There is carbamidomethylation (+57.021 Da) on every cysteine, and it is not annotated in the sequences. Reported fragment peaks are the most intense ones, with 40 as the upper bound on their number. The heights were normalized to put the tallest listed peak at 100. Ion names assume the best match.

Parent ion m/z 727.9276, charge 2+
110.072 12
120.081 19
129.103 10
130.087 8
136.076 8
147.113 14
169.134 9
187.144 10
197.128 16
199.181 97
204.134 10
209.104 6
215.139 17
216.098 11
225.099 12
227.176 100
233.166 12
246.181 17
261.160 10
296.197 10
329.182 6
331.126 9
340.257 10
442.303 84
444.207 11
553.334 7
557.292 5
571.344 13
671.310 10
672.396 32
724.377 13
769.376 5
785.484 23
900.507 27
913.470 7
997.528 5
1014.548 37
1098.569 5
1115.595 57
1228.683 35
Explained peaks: 227.176: b2 | 199.181: a2 | 442.303: y4 | 1115.595: y10 | 1014.548: y9 | 1228.683: y11 | 672.396: y6 | 900.507: y8 | 785.484: y7 | 215.139: int. LT | 246.181: y2 | 197.128: int. PV | 147.113: y1 | 571.344: y5 | 444.207: int. LTND | 216.098: int. TN | 296.197: int. PVV | 129.103: y1-H2O | 340.257: b3 | 187.144: int. LT-CO | 169.134: int. PV-CO | 331.126: int. TND | 130.087: y1-NH3 | 553.334: y5-H2O | 329.182: int. LTN | 1098.569: y10-NH3 | 997.528: y9-NH3
Matches:
* ILLTNDLTEPVVK (99%)
Share of listed intensity explained: 84%; Bond coverage: 10 of 12; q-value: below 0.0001; Source protein: NIF3-like protein 1 (anon-35F/36A, Q9NK57); Residues: 50-62

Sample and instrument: Taxonomy: Drosophila melanogaster. The sample: material: flight muscle. Proteins were subjected to digestion with trypsin. Fragment spectra were generated by HCD and measured on Q Exactive HF.